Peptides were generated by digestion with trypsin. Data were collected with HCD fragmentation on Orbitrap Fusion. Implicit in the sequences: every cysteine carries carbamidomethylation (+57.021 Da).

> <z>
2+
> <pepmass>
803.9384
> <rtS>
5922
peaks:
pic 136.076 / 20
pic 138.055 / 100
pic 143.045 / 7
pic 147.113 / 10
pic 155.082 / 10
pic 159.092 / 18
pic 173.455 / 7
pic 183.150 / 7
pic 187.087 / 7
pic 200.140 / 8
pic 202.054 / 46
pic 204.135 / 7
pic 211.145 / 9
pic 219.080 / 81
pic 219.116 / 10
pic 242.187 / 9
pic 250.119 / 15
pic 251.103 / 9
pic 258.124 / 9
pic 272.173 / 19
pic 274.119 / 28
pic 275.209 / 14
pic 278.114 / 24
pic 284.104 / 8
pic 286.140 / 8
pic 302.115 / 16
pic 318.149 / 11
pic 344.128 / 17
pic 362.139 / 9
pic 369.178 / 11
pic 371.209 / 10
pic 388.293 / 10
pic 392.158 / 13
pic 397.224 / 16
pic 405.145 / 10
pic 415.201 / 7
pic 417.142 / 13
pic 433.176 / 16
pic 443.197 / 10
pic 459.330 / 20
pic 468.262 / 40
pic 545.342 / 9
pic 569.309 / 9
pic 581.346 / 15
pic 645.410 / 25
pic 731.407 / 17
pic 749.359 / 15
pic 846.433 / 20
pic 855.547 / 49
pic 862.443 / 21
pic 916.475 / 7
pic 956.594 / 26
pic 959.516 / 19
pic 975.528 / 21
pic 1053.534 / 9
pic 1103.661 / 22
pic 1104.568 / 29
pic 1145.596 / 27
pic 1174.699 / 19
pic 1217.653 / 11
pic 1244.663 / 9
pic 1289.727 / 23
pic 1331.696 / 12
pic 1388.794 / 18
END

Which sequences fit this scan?
AM(ox)VDAFTPIWALKK
Match confidence: firm, 99%

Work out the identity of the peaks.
{"147.113": "y(1)", "275.209": "y(2)", "388.293": "y(3)", "459.330": "y(4)", "645.410": "y(5)", "855.547": "y(7)", "956.594": "y(8)", "1103.661": "y(9)", "1174.699": "y(10)", "1289.727": "y(11)", "1388.794": "y(12)", "219.080": "b(2)", "318.149": "b(3)", "433.176": "b(4)", "155.082": "b(2)-64", "369.178": "b(4)-64", "286.140": "int VDA", "362.139": "int M(ox)VD", "371.209": "int IWA", "397.224": "int PIW", "468.262": "int PIWA", "581.346": "int PIWAL", "159.092": "imm W"}
Looks chimeric with: NYNIEILANYEPR (2+), giving y(2) 272.173, b(2) 278.114, b(3) 392.158, y(6) 749.359, y(7) 862.443, y(8) 975.528, y(9) 1104.568, y(10) 1217.653, y(11) 1331.696